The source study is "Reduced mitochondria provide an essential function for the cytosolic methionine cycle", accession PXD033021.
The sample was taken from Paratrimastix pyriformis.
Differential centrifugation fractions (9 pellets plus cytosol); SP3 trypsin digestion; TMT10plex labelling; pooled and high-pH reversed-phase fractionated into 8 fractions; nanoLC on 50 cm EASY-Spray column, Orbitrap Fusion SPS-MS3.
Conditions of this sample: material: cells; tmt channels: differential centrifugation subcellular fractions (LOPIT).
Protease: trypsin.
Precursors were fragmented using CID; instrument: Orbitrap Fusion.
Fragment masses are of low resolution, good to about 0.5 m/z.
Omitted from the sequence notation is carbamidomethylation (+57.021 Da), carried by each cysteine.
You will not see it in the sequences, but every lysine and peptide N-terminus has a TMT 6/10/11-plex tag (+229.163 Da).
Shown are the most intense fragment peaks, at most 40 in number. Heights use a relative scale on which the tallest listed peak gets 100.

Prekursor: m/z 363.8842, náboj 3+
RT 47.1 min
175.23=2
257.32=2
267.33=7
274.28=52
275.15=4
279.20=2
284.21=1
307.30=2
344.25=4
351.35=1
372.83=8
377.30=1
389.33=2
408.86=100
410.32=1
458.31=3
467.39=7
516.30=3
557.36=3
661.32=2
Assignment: FRPADVR [high]
Modified residues: only the fixed ones; Chemical formula: C46[13C]4H81N14[15N]O12; Theoretical neutral mass: 1088.6294 Da; Explained intensity: 84%; Organism: Paratrimastix pyriformis; Precursor neutral mass: 1088.631 Da
Identified fragments:
175.23: y1
274.28: y2
389.33: y3
557.36: y5
377.30: b1
267.33: b2++
408.86: b5++
458.31: b6++
516.30: b2-NH3